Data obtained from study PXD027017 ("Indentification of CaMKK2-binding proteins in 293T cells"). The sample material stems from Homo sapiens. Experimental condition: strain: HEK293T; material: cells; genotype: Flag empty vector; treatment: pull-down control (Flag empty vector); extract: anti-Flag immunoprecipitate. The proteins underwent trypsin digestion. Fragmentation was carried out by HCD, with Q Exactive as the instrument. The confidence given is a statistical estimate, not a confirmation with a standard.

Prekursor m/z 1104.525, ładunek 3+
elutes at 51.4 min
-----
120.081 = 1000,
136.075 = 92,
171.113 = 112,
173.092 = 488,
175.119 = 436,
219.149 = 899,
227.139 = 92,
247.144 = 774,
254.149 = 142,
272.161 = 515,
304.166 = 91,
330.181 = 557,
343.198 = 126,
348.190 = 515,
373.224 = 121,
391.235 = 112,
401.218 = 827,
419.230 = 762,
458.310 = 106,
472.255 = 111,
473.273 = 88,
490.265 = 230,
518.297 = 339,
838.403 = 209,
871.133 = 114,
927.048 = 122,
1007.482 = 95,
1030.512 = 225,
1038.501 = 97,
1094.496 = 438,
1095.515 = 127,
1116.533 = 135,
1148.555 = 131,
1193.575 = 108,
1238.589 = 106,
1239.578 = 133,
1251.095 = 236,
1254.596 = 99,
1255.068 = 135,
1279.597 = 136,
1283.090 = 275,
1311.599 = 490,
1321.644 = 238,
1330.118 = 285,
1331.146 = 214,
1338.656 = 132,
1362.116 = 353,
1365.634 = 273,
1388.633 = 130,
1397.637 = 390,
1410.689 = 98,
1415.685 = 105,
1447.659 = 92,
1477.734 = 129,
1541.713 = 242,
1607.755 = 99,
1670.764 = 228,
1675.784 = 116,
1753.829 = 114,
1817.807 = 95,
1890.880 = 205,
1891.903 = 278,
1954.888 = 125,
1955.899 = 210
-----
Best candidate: FVTAVATGGPDNQVHFEGYQVSNQC[Carbamidomethyl]M[Oxidation]ALVR
Reliability: 99%
Chemical formula: C143H219N41O46S2; Theoretical neutral mass: 3310.5499 Da; Explained intensity: 79%; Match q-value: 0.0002; Protein match: Nuclear protein localization protein 4 homolog (NPLOC4, Q8TAT6); Taxon: Homo sapiens
Matched peaks:
y1: 175.119
y4: 458.310
y8: 1007.482
y9: 1094.496
y10: 1193.575
y11: 1321.644
y13: 1541.713
y14: 1670.764
y15: 1817.807
y16: 1954.888
y19^2+: 1148.555
y21^2+: 1254.596
y22^2+: 1283.090
y23^2+: 1311.599
y24^2+: 1362.116
y25^2+: 1397.637
b2: 247.144
b3: 348.190
b4: 419.230
b5: 518.297
y9-CH4SO: 1030.512
y19-CH4SO^2+: 1116.533
y23-CH4SO^2+: 1279.597
y24-CH4SO^2+: 1330.118
y25-CH4SO^2+: 1365.634
y25-H2O^2+: 1388.633
b3-H2O: 330.181
b4-H2O: 401.218
b15-NH3: 1477.734
b17-NH3: 1753.829
a2: 219.149
a4: 391.235
internal-AV: 171.113
internal-TA: 173.092
internal-VTA-H2O: 254.149
internal-VTA: 272.161
internal-TAVA: 343.198
imm. F: 120.081
imm. Y: 136.075
y16 M+1: 1955.899